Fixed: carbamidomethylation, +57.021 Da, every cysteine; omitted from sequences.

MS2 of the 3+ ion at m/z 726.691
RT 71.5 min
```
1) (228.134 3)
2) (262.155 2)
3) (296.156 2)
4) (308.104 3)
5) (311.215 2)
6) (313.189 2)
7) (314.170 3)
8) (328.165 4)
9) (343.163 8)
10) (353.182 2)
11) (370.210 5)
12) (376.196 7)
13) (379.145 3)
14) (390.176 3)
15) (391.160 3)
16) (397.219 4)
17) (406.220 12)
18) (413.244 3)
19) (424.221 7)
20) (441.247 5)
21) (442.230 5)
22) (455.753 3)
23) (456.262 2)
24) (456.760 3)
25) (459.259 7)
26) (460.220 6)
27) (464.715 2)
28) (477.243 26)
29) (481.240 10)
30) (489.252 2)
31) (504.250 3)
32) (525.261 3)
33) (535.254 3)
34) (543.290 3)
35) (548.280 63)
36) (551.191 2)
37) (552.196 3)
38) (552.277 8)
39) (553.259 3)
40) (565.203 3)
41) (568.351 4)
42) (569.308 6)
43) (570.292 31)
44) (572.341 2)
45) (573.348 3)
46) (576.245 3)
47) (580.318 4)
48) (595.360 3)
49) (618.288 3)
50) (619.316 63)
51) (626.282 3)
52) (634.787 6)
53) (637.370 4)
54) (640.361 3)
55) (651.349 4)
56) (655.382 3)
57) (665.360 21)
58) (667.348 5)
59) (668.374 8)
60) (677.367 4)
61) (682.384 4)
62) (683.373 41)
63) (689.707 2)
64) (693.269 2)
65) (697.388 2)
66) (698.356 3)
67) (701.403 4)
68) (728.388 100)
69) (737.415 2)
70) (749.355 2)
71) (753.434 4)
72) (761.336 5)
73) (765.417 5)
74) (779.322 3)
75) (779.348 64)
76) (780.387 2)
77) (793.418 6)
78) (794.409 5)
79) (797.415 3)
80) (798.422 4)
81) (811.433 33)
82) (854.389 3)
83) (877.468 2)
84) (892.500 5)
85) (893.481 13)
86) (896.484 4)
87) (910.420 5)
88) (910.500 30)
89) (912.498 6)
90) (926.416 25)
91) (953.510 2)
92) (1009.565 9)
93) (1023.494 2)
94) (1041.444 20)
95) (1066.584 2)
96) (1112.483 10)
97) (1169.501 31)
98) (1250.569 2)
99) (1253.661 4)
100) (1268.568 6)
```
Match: ELAQQIQVVGADFCAATNSR
Posterior probability: 0.99
Alternatives: -
Molecular formula: C91H148N28O32S; Monoisotopic mass: 2177.0535 Da; Matched intensity: 67%; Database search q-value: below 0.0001; Precursor neutral mass: 2177.051 Da
Fragment annotation: 262.155 y2, 376.196 y3, 477.243 y4, 548.280 y5, 619.316 y6, 779.348 y7, 390.176 y7^2, 926.416 y8, 1041.444 y9, 1112.483 y10, 1169.501 y11, 1268.568 y12, 634.787 y12^2, 314.170 b3, 442.230 b4, 570.292 b5, 683.373 b6, 811.433 b7, 910.500 b8, 1009.565 b9, 1066.584 b10, 460.220 y4-NH3, 761.336 y7-H2O, 576.245 y11-H2O^2, 1250.569 y12-H2O, 626.282 y12-NH3^2, 296.156 b3-H2O, 424.221 b4-H2O, 552.277 b5-H2O, 553.259 b5-NH3, 665.360 b6-H2O, 793.418 b7-H2O, 794.409 b7-NH3, 892.500 b8-H2O, 893.481 b8-NH3, 655.382 a6, 228.134 QV internal, 308.104 FC internal, 313.189 LAQ internal, 343.163 VGAD internal, 370.210 QQI internal, 379.145 FCA internal, 391.160 GADF internal, 441.247 LAQQ internal

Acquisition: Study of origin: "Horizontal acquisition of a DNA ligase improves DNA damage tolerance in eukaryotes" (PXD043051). The sample material stems from Adineta vaga. Experimental condition: material: whole animal soluble protein extract. Protein digestion was performed with trypsin. Spectra from timsTOF Pro.